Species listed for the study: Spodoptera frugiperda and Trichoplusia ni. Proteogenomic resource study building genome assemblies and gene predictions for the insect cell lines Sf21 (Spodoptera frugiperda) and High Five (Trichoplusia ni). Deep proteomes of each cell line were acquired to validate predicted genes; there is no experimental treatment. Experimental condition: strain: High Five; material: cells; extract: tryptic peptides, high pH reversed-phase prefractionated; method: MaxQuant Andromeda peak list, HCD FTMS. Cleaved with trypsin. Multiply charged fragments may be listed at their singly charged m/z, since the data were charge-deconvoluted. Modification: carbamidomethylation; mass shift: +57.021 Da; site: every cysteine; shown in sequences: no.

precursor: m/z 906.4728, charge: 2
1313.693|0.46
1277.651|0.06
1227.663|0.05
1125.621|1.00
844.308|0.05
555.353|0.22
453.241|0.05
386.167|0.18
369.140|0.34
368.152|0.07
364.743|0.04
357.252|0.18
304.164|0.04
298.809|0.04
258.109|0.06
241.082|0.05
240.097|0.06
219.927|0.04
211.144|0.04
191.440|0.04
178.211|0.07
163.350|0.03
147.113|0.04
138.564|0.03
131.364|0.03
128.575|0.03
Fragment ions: 147.113 = y1 +K, 357.252 = y3 +PI, 555.353 = y5 +PT, 1125.621 = y11, 1313.693 = y13 +ST, 258.109 = b2 +QE, 386.167 = b3 +Q, 240.097 = b2-18, 241.082 = b2-17, 368.152 = b3-18, 369.140 = b3-17, 211.144 = int. LP
Candidate: QEQISTPESSGLPTPIK (fairly high)
Modifications: none
Monoisotopic mass: 1810.9313 Da
Precursor error: -0.1 ppm
Explained intensity: 82%
Bonds covered: 7 of 16
Neutral mass: 1810.931 Da
Residues the ladder does not order: Q1-E2, S5-T6, P7-L12, P13-T14, P15-I16